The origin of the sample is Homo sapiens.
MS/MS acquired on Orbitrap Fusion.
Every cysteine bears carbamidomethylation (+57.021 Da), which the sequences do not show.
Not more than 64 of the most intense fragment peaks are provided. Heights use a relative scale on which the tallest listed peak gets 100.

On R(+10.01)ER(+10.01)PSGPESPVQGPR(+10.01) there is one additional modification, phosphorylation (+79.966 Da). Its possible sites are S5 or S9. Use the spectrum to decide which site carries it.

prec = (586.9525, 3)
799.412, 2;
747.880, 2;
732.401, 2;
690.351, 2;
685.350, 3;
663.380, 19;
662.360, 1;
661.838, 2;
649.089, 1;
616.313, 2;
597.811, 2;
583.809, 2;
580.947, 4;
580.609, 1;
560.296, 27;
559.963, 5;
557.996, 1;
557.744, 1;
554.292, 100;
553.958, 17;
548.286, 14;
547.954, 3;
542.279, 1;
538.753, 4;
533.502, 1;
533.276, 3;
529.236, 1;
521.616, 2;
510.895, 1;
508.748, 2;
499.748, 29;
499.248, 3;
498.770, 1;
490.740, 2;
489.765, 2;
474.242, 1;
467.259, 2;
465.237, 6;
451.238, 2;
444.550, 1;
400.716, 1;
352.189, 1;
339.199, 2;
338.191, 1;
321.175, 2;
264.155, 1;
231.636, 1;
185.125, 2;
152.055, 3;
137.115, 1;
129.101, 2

S9 accounts for b6++ at 352.189, b7++ at 400.716 and b8++ at 465.237, which S5 cannot do. The modification is on S9: R(+10.01)ER(+10.01)PSGPES(+79.97)PVQGPR(+10.01).

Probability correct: 0.99
Peak annotations: precursor-H3PO4+++ = 554.292 | b9-H3PO4++ = 499.748 | y6+ = 663.380 | b8++ = 465.237 | precursor-H2O+++ = 580.947 | y4+ = 467.259 | y7-H3PO4+ = 732.401 | y3+ = 339.199 | b12-H3PO4++ = 661.838 | y14-H3PO4++ = 747.880 | b13-H3PO4++ = 690.351 | y1+ = 185.125 | b11-H3PO4++ = 597.811 | b6++ = 352.189 | b7++ = 400.716 | b3++ = 231.636